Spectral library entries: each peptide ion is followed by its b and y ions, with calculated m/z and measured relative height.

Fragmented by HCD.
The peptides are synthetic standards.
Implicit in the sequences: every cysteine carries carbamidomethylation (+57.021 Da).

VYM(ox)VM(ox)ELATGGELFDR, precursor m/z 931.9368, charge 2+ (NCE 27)
175.119 | 231 "y1"
263.139 | 115 "b2"
290.146 | 38 "y2"
410.174 | 635 "b3"
437.214 | 173 "y3"
509.243 | 77 "b4"
550.298 | 154 "y4"
656.278 | 115 "b5"
736.362 | 154 "y6"
785.321 | 135 "b6"
793.384 | 615 "y7"
800.871 | 58 "y14++"
882.403 | 115 "y15++"
894.432 | 808 "y8"
898.405 | 154 "b7"
965.469 | 1000 "y9"
969.442 | 77 "b8"
1070.490 | 173 "b9"
1078.553 | 423 "y10"
1207.595 | 481 "y11"
1354.631 | 519 "y12"
1453.699 | 404 "y13"

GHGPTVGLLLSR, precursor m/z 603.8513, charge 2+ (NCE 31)
175.119 | 60 "y1"
195.088 | 720 "b2"
252.109 | 260 "b3"
262.151 | 30 "y2"
375.235 | 30 "y3"
450.210 | 10 "b5"
478.300 | 20 "y9++"
488.319 | 30 "y4"
549.278 | 50 "b6"
575.341 | 120 "y11++"
601.403 | 30 "y5"
658.425 | 320 "y6"
719.383 | 10 "b8"
757.493 | 70 "y7"
832.468 | 20 "b9"
858.541 | 40 "y8"
955.594 | 380 "y9"
1012.615 | 1000 "y10"

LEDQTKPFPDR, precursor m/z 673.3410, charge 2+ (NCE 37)
175.119 | 320 "y1"
243.134 | 200 "b2"
290.146 | 20 "y2"
358.161 | 90 "b3"
380.211 | 10 "y6++"
387.199 | 170 "y3"
534.267 | 70 "y4"
552.278 | 40 "y9++"
587.267 | 20 "b5"
616.799 | 30 "y10++"
631.320 | 1000 "y5"
759.415 | 180 "y6"
860.462 | 190 "y7"
988.521 | 60 "y8"
1103.548 | 110 "y9"
1232.591 | 20 "y10"

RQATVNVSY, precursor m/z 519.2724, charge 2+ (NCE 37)
182.081 | 420 "y1"
229.130 | 20 "b4++"
269.113 | 280 "y2"
285.167 | 20 "b2"
335.685 | 20 "b6++"
356.204 | 30 "b3"
385.219 | 20 "b7++"
457.252 | 160 "b4"
556.320 | 260 "b5"
670.363 | 1000 "b6"
769.432 | 160 "b7"
856.464 | 80 "b8"

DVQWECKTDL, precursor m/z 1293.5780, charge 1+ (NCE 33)
215.103 | 260 "b2"
343.161 | 1000 "b3"
348.177 | 20 "y3"
476.271 | 320 "y4"
529.241 | 350 "b4"
636.302 | 490 "y5"
658.283 | 270 "b5"
765.345 | 150 "y6"
818.314 | 80 "b6"
946.409 | 30 "b7"
951.424 | 160 "y7"
1047.456 | 200 "b8"
1079.483 | 30 "y8"
1162.483 | 180 "b9"
1178.551 | 20 "y9"